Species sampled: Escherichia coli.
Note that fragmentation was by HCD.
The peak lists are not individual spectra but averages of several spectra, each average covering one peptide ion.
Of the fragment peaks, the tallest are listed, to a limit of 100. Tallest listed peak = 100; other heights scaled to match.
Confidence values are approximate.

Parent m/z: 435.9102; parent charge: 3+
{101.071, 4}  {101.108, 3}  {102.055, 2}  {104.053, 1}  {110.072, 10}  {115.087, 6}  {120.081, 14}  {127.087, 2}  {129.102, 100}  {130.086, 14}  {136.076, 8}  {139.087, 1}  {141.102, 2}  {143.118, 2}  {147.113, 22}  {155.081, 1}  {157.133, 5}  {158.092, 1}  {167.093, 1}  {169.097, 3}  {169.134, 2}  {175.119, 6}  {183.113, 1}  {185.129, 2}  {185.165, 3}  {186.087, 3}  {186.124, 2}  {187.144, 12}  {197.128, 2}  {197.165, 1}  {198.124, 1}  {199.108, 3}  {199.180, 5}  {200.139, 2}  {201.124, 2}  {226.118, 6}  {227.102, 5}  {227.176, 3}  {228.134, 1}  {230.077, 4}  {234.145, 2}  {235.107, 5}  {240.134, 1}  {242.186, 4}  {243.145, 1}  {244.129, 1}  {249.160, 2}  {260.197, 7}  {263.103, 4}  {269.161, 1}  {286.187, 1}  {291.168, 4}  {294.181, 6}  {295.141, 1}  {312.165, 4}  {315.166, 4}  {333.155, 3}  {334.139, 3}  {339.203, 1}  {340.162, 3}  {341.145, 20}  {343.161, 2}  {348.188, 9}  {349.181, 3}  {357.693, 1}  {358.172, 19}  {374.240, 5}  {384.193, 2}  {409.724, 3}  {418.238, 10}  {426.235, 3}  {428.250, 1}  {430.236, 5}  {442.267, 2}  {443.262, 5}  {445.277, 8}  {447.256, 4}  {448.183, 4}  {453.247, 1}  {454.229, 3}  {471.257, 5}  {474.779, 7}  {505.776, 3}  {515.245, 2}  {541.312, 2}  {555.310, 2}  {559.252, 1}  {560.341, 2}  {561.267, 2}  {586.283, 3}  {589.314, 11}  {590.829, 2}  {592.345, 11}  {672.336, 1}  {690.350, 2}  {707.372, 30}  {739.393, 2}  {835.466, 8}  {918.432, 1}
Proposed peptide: KGGDIKDFANLK
Probability: 99%
Residues the ladder does not order: none
Interpreted peaks:
* 101.108 = a1
* 120.081 = imm. F
* 129.102 = y1-H2O
* 130.086 = y1-NH3
* 147.113 = y1
* 158.092 = int. AN-CO
* 169.097 = b2-NH3
* 186.087 = int. AN
* 186.124 = b2
* 200.139 = int. NL-CO
* 226.118 = b3-NH3
* 228.134 = int. NL
* 230.077 = int. GGD
* 235.107 = int. DF-CO
* 242.186 = y2-H2O
* 243.145 = b3
* 244.129 = int. KD
* 260.197 = y2
* 263.103 = int. DF
* 333.155 = int. FAN
* 334.139 = int. DFA
* 340.162 = b4-H2O
* 341.145 = b4-NH3
* 343.161 = int. GGDI
* 349.181 = b7-NH3^2
* 357.693 = b7^2
* 358.172 = b4
* 374.240 = y3
* 409.724 = y7-NH3^2
* 418.238 = y7^2
* 428.250 = y4-NH3
* 430.236 = parent-NH3^3
* 443.262 = a5
* 445.277 = y4
* 448.183 = int. DFAN
* 453.247 = b5-H2O
* 454.229 = b5-NH3
* 471.257 = b5
* 474.779 = y8^2
* 589.314 = y11^2
* 592.345 = y5
* 690.350 = y6-NH3
* 707.372 = y6
* 835.466 = y7